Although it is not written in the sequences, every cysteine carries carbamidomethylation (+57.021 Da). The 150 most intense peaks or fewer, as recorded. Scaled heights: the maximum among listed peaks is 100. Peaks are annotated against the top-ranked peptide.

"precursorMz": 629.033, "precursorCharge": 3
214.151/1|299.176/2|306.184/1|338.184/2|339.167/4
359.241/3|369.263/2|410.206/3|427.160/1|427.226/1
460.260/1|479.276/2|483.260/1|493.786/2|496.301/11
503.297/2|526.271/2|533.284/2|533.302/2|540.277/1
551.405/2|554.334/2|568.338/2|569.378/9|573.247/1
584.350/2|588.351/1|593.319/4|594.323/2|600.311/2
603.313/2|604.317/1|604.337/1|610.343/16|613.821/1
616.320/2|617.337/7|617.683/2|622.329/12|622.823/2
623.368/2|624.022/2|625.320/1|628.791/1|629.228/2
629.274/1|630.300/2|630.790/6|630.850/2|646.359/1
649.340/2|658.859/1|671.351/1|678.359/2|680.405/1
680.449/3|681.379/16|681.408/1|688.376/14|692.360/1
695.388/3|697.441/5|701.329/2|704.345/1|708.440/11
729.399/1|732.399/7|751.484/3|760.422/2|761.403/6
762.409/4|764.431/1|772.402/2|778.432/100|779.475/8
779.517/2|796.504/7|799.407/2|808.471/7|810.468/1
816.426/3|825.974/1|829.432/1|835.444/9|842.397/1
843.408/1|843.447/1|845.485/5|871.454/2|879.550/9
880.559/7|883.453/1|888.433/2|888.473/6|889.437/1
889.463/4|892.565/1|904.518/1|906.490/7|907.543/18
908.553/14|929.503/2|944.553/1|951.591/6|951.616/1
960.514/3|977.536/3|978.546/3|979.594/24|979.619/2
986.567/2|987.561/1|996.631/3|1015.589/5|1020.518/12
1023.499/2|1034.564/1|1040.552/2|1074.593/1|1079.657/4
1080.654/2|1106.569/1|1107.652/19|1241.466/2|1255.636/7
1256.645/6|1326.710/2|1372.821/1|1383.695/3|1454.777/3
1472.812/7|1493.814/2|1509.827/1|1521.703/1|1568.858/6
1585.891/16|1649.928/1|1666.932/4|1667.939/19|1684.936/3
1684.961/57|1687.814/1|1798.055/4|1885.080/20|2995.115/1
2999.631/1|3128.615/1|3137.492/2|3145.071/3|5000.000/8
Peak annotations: 778.432 y7; 1684.961 y15; 979.594 b9; 1885.080 parent; 1107.652 b10; 1667.939 y15-NH3; 1585.891 y14; 610.343 y5; 681.379 y6; 496.301 y4; 569.378 b5; 1472.812 y13; 906.490 y8; 761.403 y7-NH3; 1568.858 y14-NH3; 1079.657 a10; 1798.055 y16; 889.463 y8-NH3; 593.319 y5-NH3; 762.409 y7-NH3 isotope; 1666.932 y15-H2O; 960.514 y9-NH3; 977.536 y9; 359.241 y3; 978.546 y9 isotope; 695.388 b13++; 594.323 y5-NH3 isotope; 533.284 int(PANHL); 779.517 b7; 369.263 int(VIR); 1080.654 a10 isotope; 479.276 y4-NH3; 554.334 b10++; 1509.827 b14-NH3; 1106.569 y10; 658.859 y12++
First choice: SIVIRPLEAQPANHLAR (near certain, 99%)
Chemical formula: C83H141N27O23
Matched intensity: 53%
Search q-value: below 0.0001
Precursor neutral mass: 1884.077 Da
Order not shown by the fragments: P6-L7, L15-R17

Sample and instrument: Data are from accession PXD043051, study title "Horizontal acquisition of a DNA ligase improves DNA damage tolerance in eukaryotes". Biological source: Adineta vaga. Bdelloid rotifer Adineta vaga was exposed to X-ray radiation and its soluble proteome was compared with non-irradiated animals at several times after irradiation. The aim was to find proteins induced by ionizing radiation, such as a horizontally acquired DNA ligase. Recorded for this sample: material: whole animal soluble protein extract. The digest was prepared with trypsin. The instrument in this experiment was timsTOF Pro.